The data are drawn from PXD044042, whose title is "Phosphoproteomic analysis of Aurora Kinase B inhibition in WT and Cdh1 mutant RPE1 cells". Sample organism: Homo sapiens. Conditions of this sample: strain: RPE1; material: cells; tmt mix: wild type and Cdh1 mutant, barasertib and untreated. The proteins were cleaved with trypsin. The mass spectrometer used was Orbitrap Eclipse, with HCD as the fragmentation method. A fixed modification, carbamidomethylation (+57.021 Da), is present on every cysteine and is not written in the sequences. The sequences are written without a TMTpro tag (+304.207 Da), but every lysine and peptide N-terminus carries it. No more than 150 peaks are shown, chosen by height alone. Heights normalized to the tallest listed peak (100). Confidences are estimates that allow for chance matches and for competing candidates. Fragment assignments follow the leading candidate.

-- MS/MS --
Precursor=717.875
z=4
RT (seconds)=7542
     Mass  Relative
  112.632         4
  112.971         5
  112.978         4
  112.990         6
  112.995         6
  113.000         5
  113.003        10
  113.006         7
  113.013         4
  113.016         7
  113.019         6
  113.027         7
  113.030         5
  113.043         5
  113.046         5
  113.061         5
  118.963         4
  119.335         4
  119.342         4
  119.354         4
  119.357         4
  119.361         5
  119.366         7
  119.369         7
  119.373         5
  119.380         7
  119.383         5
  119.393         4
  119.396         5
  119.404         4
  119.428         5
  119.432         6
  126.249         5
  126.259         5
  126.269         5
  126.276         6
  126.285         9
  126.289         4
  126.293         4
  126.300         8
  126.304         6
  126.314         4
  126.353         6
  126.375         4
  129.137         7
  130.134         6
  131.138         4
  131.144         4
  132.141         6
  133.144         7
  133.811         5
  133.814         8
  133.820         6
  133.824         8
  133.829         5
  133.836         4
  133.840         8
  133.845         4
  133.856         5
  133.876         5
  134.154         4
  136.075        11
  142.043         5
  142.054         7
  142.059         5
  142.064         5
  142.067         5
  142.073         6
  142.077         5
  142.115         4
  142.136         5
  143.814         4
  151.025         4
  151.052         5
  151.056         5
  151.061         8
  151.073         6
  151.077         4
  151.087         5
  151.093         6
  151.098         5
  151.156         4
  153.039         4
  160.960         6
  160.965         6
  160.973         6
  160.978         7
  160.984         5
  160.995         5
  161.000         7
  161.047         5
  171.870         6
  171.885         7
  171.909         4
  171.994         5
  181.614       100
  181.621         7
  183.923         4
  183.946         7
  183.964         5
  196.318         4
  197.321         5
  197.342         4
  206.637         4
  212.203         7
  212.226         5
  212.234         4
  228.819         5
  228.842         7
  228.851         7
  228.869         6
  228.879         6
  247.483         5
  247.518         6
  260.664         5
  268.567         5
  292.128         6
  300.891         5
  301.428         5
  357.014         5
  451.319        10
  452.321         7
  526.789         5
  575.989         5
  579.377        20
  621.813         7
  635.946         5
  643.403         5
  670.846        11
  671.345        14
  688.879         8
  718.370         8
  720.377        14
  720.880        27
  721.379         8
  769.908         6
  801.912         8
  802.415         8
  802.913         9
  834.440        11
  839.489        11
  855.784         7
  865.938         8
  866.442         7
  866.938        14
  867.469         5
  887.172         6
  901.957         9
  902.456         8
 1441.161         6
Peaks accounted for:
tag reporter	129.137
tag reporter	130.134
tag reporter	131.138
tag reporter	131.144
tag reporter	132.141
tag reporter	133.144
tag reporter	134.154
Imm-Y	136.075
y1	451.319
y2	579.377
b8(2+)	670.846
b8(2+)+i	671.345
b9(2+)	720.377
b10(2+)	801.912
b10(2+)+i	802.415
b10(2+)+2i	802.913
b11(2+)	865.938
b11(2+)+i	866.442
b11(2+)+2i	866.938
First choice: IM(ox)DRFEEVVYQAMEEVQK
Estimated confidence: probable, 90%
Alternatives: none in contention
Calculated mass: 2867.4694 Da
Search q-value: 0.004
Source protein: Transforming acidic coiled-coil-containing protein 3 (TACC3, Q9Y6A5)
Location: 675-692
Neutral mass: 2867.471 Da
Order not fixed by the main ion series: I1-V8, A12-V16